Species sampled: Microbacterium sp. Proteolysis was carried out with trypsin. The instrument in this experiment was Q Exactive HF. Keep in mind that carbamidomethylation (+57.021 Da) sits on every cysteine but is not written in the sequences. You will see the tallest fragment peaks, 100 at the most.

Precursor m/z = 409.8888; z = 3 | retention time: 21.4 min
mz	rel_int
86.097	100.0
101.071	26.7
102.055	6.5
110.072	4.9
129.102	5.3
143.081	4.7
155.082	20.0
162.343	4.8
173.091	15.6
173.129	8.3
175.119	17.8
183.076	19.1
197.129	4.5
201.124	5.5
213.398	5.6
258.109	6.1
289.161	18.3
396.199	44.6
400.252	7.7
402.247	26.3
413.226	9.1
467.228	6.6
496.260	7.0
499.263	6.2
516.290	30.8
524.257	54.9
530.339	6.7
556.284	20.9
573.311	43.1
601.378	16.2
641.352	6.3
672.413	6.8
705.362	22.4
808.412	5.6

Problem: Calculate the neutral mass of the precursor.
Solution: The expression (m/z − 1.00728) × 3 evaluates to 1226.645 Da.

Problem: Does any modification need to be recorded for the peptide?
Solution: No, there is none to report.

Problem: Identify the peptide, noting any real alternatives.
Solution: EAGRQLGNLNR
Confidence: secure
Also possible: none close

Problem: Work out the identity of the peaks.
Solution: 86.10 is imm(L/I), 524.26 is b5-H2O, 396.20 is b4-H2O, 573.31 is y5, 516.29 is y4, 101.07 is imm(Q), 402.25 is y3, 556.28 is y5-NH3, 183.08 is b2-H2O, 289.16 is y2, 175.12 is y1, 173.09 is a2, 413.23 is internal AGRQ, 102.06 is a1, 499.26 is y4-NH3, 258.11 is b3, 808.41 is b8-H2O

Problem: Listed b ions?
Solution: b3.

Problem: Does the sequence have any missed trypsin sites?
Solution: 1 missed, following R4.

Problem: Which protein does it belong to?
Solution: DNA helicase (MLI01_01330, A0A4Y4B0K4, Microbacterium maritypicum), residues 50 to 60 (not unique: other genes encoding it, 1).

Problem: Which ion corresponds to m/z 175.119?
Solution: m/z 175.119, ion y1, the last residue (R), charge 1+.